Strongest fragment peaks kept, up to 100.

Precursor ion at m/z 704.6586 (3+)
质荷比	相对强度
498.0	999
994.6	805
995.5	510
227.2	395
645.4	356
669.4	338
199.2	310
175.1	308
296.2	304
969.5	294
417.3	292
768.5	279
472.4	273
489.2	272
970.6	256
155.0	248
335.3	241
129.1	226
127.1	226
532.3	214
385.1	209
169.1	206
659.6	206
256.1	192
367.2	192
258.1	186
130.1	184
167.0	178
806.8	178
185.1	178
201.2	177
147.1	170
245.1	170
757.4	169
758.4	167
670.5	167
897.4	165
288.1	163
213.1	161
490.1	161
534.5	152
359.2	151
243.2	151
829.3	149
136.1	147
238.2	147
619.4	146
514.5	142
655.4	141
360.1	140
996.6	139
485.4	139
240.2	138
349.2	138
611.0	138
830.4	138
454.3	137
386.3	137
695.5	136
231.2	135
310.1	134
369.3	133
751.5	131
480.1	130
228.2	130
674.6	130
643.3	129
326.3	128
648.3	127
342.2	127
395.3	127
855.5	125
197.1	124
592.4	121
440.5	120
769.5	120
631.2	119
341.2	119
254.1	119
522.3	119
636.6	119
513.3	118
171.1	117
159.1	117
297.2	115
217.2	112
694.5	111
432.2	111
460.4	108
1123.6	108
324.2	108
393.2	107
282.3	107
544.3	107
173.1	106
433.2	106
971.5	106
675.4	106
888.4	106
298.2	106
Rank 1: GPTEQLVS(ph)PEPEVHDIER
How sure: 0.99
Elemental formula: C87H139N24O35P
Share of listed intensity explained: 36%
Cleavages seen: 13 of 17
Source protein: Protein phosphatase 1A (Ppm1a, P49443)
Residues: 209-226
Organism: Mus musculus
Precursor neutral mass: 2110.954 Da
Order not shown by the fragments: G1-P2, E4-Q5, L6-V7, I16-E17
Assignments: 498.0: y8²⁺; 994.6: y8; 995.5: y8+i; 645.4: y11-H3PO4²⁺; 669.4: y5; 175.1: y1; 969.5: b17²⁺; 417.3: y3; 768.5: y6; 155.0: b2; 127.1: a2; 532.3: y4; 385.1: b4 or y6²⁺; 256.1: b3; 367.2: b4-H2O; 670.5: y5+i; 897.4: y7; 238.2: b3-H2O; 611.0: y10²⁺; 769.5: y6+i; 513.3: b5; 694.5: y11²⁺; 1123.6: y9

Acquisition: Material from Mus musculus was analysed. MS used: Orbitrap Fusion Lumos. Fragment masses are of low resolution, good to about 0.5 m/z.